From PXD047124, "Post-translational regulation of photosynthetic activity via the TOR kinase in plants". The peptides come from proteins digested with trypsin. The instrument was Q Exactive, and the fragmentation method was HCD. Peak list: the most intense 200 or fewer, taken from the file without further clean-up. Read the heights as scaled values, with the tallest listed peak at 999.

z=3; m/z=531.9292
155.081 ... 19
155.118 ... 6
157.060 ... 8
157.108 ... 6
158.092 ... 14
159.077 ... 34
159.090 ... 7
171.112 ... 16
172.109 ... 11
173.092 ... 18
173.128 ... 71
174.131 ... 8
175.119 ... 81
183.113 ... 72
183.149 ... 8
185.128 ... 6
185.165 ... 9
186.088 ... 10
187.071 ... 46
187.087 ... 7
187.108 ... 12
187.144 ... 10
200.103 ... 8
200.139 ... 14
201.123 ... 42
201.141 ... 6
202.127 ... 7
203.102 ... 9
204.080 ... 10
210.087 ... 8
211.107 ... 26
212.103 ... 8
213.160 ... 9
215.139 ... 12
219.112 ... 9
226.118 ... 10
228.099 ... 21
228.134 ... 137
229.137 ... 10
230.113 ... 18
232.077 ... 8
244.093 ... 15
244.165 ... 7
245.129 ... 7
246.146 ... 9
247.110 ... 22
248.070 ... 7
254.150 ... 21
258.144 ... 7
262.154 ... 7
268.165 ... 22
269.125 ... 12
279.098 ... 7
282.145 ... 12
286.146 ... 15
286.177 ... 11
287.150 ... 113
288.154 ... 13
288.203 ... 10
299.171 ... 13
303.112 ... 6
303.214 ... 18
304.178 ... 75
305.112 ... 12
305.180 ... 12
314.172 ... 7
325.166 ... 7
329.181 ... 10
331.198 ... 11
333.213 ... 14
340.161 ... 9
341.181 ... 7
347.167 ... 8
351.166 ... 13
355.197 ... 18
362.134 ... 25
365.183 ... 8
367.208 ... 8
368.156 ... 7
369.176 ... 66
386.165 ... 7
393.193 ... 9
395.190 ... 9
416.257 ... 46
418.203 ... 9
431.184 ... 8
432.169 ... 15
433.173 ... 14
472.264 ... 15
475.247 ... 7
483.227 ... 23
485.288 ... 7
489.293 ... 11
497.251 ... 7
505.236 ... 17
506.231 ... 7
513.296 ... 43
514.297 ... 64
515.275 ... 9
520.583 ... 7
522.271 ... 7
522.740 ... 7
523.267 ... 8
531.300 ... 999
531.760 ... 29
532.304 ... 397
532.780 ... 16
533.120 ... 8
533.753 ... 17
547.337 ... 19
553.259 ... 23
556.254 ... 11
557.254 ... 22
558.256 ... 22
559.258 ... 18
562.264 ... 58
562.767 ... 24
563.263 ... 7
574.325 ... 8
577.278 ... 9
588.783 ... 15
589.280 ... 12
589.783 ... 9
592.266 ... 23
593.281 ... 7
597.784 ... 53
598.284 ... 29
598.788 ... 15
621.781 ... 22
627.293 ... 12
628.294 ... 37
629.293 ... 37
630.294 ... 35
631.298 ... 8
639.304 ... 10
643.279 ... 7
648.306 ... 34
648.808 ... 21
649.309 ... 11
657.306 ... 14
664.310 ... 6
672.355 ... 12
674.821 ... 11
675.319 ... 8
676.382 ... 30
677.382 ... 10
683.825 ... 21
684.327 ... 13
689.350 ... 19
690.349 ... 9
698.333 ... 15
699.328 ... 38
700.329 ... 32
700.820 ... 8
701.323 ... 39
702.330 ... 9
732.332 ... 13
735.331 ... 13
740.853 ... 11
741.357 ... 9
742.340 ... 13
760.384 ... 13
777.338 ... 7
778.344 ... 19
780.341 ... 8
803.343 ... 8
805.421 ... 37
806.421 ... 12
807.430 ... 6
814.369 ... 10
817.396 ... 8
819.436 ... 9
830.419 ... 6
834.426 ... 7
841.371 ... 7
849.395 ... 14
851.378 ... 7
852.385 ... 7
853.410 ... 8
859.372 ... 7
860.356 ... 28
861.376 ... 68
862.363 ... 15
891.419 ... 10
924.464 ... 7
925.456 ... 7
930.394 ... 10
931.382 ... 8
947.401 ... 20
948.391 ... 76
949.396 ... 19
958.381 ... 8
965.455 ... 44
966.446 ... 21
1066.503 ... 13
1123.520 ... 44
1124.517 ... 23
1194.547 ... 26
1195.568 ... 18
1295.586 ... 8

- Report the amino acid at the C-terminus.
  Arginine [R].

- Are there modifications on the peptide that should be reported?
  Yes. What should be reported: carbamidomethylation on C8.

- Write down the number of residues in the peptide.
  14 residues long.

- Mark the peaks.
  228.134 -> b2, 175.119 -> y1, 562.264 -> y9++, 597.784 -> y10++, 965.455 -> y7, 1123.520 -> y9, 701.323 -> b13-H2O++, 805.421 -> y6, 648.306 -> y11++, 676.382 -> y5, 598.284 -> y10++ M+1, 211.107 -> b2-NH3, 1194.547 -> y10, 562.767 -> y9++ M+1, 1124.517 -> y9 M+1, 553.259 -> y9-H2O++, 483.227 -> y7++, 648.808 -> y11++ M+1, 683.825 -> y12++, 547.337 -> y4, 303.214 -> y2, 230.113 -> int(TAG), 533.753 -> y8++, 598.788 -> y10++ M+2, 588.783 -> y10-H2O++, 200.139 -> a2, 158.092 -> y1-NH3, 299.171 -> b3, 1066.503 -> y8, 732.332 -> y13-NH3++, 684.327 -> y12++ M+1, 282.145 -> b3-NH3, 589.280 -> y10-H2O++ M+1, 806.421 -> y6 M+1, 649.309 -> y11++ M+2, 674.821 -> y12-H2O++, 740.853 -> y13++, 677.382 -> y5 M+1, 229.137 -> b2 M+1, 639.304 -> y11-H2O++, 741.357 -> y13++ M+1, 589.783 -> y10-H2O++ M+2, 675.319 -> y12-H2O++ M+1, 212.103 -> int(TAG-H2O), 807.430 -> y6 M+2, 157.108 -> y1-H2O

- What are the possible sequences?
  LNATAGTC[+57.0215]EEMIKR
Probability: 99%

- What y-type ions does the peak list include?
  y1, y2, y4, y5, y6, y7, y8, y9, y10, y11, y12 and y13.

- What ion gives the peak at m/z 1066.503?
  At m/z 1066.503: y8, corresponding to the last 8 residues (TCEEMIKR), charge 1+.

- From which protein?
  Ribulose bisphosphate carboxylase large chain (rbcL, Q3C1J4, Nicotiana sylvestris), residues 240 to 253.

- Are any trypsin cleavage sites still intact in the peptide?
  Missed cleavages: 1; C-terminal to K13.